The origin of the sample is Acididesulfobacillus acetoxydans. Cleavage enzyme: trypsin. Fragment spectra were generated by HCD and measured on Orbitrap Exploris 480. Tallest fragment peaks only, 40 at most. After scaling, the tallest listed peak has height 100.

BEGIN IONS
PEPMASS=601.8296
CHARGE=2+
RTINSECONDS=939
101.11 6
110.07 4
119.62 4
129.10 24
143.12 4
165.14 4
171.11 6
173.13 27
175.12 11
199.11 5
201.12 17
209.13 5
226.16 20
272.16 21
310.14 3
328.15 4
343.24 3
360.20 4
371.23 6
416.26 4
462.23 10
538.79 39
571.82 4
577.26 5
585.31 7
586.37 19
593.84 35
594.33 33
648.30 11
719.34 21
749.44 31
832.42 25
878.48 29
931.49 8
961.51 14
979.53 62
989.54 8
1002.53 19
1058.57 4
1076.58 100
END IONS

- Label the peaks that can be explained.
  173.13: a2
175.12: y1
201.12: b2
272.16: b3
343.24: a4
371.23: b4
462.23: y4
577.26: y5
648.30: y6
719.34: y7
832.42: y8
931.49: y9
1002.53: y10

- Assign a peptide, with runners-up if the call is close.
  TVAVLAADTGER
Assignment confidence: almost certain